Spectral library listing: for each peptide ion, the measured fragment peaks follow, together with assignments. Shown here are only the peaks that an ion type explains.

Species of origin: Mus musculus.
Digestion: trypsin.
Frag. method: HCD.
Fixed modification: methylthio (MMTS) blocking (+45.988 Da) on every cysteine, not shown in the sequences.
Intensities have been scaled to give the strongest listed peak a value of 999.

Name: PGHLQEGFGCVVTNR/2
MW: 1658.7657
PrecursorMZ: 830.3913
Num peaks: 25
173.13 340 internal VT-CO
175.12 262 y(1)
201.12 315 internal VT
223.16 83 internal HL-CO
251.15 204 internal HL
292.14 707 b(3)
377.23 282 a(4)
390.21 136 y(3)
405.22 318 b(4)
489.28 113 y(4)
533.28 133 b(5)
662.33 185 b(6)
744.35 74 y(13)-H2O++
753.35 431 y(13)++
781.86 111 y(14)++
794.37 287 y(7)
821.39 248 precursor-H2O++
941.44 274 y(8)
998.45 764 y(9)
1127.50 681 y(10)
1237.55 146 y(11)-H2O
1238.53 236 y(11)-NH3
1255.55 999 y(11)
1270.56 81 b(12)
1368.64 667 y(12)
Confidence in the match: 99%

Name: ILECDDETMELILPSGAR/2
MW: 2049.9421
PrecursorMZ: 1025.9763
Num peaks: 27
175.12 132 y(1)
185.09 38 internal PS
199.18 338 a(2)
215.14 36 internal LE-CO
227.18 270 b(2)
243.13 56 internal LE
303.18 28 y(3)
356.22 49 b(3)
374.17 30 internal MEL
380.06 34 internal CDD
390.21 44 y(4)
487.26 999 y(5)
509.10 37 internal ECDD
583.32 44 y(6)-NH3
600.35 728 y(6)
713.43 323 y(7)
826.51 190 y(8)
955.56 320 y(9)
1086.59 236 y(10)
1187.64 254 y(11)
1225.45 35 b(10)
1316.68 129 y(12)
1431.71 107 y(13)
1432.72 107 y(13) isotope
1546.74 120 y(14)
1547.75 141 y(14) isotope
1695.74 197 y(15)
Confidence in the match: 99%

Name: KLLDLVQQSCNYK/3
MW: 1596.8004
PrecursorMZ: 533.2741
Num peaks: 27
147.11 100 y(1)
228.13 65 internal VQ
293.15 75 y(2)-NH3
310.18 156 y(2)
342.20 107 internal LLD
351.08 47 internal SCN
355.27 89 b(3)
385.65 78 y(6)-H2O++
424.22 95 y(3)
441.27 65 internal LDLV
449.68 256 y(7)-H2O++
452.29 94 b(4)-H2O
470.30 192 b(4)
555.39 109 a(5)
565.37 77 b(5)-H2O
573.22 181 y(4)
583.38 999 b(5)
654.46 102 a(6)
660.25 538 y(5)
682.45 529 b(6)
770.30 95 y(6)-H2O
771.28 250 y(6)-NH3
788.30 427 y(6)
810.51 124 b(7)
898.35 54 y(7)-H2O
899.34 435 y(7)-NH3
916.36 258 y(7)
Confidence in the match: 99%